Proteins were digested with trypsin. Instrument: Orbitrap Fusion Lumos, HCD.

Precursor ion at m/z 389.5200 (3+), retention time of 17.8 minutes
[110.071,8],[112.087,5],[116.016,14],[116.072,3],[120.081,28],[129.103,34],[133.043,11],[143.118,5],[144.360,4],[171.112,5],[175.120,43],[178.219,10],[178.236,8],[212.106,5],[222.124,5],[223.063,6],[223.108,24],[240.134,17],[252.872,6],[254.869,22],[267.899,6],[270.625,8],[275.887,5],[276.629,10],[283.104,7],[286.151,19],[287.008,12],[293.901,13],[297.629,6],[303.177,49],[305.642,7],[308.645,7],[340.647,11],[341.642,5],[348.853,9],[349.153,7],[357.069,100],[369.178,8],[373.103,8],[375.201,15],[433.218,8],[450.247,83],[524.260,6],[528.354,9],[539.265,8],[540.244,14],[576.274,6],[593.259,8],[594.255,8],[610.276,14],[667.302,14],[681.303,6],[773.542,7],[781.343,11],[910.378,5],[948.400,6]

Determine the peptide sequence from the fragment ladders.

Precursor at m/z 389.5200 and 3+, hence neutral mass 1165.538 Da.

The y series is read from the C-terminus and starts from water plus a proton (19.018):
y1 175.120: +156.102 = R
y2 303.177: +128.057 = Q
y3 450.247: +147.070 = F
y4 610.276: +160.029 = C(+57.02)
y5 667.302: +57.026 = G
y6 781.343: +114.041 = N
y7 910.378: +129.035 = E
Beyond the last y ion, up to the whole peptide (MH+): 256.17 = tentatively K + Q, order unknown

Together the steps give {256.17}ENGC(cam)FQR, with each open stretch written as its mass.

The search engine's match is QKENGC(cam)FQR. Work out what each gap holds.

256.17 = QK (calculated 256.154)
The whole peptide comes to 1165.530 Da, against 1165.538 measured.

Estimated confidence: firm, 99%
Fragment matches:
450.25  y(3)
303.18  y(2)
175.12  y(1)
120.08  imm F
286.15  y(2)-NH3
240.13  b(2)-NH3
540.24  b(5)-NH3
667.30  y(5)
610.28  y(4)
133.04  imm C(cam)
781.34  y(6)
369.18  b(3)-NH3
593.26  y(4)-NH3
433.22  y(3)-NH3
270.63  b(5)-NH3^2
539.27  b(5)-H2O
305.64  y(4)^2
910.38  y(7)
112.09  imm R-NH3